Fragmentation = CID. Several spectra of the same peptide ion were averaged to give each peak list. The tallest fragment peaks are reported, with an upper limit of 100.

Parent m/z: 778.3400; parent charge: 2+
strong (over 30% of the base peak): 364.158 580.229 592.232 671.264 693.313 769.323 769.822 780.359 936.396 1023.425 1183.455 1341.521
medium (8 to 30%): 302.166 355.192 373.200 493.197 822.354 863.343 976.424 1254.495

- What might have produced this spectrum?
  TISAC(cam)SNEISEGC(cam)K
Estimated confidence: confident, 99%
Other possibilities: none found

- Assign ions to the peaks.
  b3 = 302.17; b4-H2O = 355.19; y3 = 364.16; b4 = 373.20; y4 = 493.20; y5 = 580.23; y10^2 = 592.23; y12^2 = 671.26; y6 = 693.31; prec-H2O^2 = 769.32; prec-NH3^2 = 769.82; y7 = 822.35; b8 = 863.34; y8 = 936.40; b9 = 976.42; y9 = 1023.43; y10 = 1183.46; y11 = 1254.50; y12 = 1341.52

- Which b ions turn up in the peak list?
  b3, b4, b8 and b9.

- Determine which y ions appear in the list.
  y3, y4, y5, y6, y7, y8, y9, y10, y11 and y12.

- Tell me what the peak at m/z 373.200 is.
  The ion b4 gives the peak at m/z 373.200; it corresponds to the first 4 residues (TISA), charge 1+.